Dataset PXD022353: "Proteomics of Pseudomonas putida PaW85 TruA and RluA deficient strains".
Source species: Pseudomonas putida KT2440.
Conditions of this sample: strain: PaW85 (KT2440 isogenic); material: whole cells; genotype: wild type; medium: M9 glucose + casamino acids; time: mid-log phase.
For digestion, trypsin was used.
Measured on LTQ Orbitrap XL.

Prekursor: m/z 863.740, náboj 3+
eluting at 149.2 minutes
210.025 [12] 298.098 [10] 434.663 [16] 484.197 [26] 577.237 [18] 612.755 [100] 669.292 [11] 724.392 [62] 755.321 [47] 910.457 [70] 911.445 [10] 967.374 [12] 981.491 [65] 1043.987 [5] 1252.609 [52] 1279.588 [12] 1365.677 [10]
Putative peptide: C(cam)HTSMHNVWAIGDVAGEPMLAHR (confidence 0.90)
Molecular formula: C110H169N35O32S3
Theoretical neutral mass: 2588.1835 Da
Matched intensity: 89%
Bonds covered: 10 of 22
Protein match: Dihydrolipoyl dehydrogenase (lpdV, Q88EP9)
Protein's organism: Pseudomonas putida
Observed mass: 2588.198 Da
Order taken from the database: C1-H2, T3-N7, G12-D13, G16-E17, P18-R23
Peaks accounted for:
298.098	b2
434.663	b7²⁺
484.197	b8²⁺
577.237	b9²⁺
612.755	b10²⁺
669.292	b11²⁺
724.392	y6
755.321	b13²⁺
910.457	y8
981.491	y9
1252.609	y12